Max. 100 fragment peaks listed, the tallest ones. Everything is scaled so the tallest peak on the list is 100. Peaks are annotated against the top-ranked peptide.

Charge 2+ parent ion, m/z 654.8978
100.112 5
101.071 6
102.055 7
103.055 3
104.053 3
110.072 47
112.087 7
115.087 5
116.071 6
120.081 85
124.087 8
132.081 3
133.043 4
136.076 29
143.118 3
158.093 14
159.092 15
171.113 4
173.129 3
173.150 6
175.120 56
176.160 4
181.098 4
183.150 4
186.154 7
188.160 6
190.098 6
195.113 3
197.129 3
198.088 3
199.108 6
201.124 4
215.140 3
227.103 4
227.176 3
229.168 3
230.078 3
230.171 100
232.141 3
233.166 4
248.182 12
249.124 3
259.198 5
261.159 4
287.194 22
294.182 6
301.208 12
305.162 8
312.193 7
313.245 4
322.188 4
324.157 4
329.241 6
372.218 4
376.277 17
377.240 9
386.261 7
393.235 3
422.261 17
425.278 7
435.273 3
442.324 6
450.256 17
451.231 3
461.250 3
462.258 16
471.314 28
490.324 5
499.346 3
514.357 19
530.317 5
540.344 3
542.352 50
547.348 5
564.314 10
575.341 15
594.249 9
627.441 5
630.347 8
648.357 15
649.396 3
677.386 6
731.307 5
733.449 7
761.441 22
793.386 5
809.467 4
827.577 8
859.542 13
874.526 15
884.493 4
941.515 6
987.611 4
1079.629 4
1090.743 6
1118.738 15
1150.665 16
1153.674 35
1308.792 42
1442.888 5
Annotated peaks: 112.09 -> imm(R-NH3), 120.08 -> imm(F), 136.08 -> imm(Y), 158.09 -> y1-NH3, 175.12 -> y1, 230.17 -> whole tag, 259.20 -> a1, 287.19 -> b1, 294.18 -> int(PTL-H2O), 305.16 -> y2-NH3, 312.19 -> int(PTL), 322.19 -> y2, 422.26 -> a2, 425.28 -> int(PTLL), 435.27 -> y3, 450.26 -> b2, 630.35 -> b4-H2O, 648.36 -> b4, 733.45 -> a5, 761.44 -> b5, 859.54 -> y7, 874.53 -> b6, 987.61 -> b7, 1308.79 -> precursor
Proposed peptide: [+229.1629]-GYPTLLLFR
Estimated confidence: 99%
Chemical formula: C61[13C]4H102N13[15N]O14
Precursor mass error: +0.5 ppm
Bonds covered: 7 of 8
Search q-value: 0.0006
Protein: Thioredoxin domain-containing protein 5 (TXNDC5, Q8NBS9)
Protein positions: 395-403
Organism: Homo sapiens
Precursor neutral mass: 1307.781 Da

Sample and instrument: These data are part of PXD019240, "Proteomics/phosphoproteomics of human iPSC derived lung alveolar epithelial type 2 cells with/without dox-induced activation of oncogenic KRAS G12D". Sample: Homo sapiens. Sample details: strain: iPSC line with NKX2-1 GFP and SFTPC tdTomato reporters; material: iPSC-derived alveolar epithelial type 2 cells; genotype: doxycycline-inducible KRAS G12D in AAVS1; extract: whole proteome; tmt mix: doxycycline vs vehicle. enzyme=trypsin. These spectra were measured on Q Exactive HF-X. These are deconvoluted peaks, so an ion of higher charge, the precursor included, can appear at its 1+ m/z.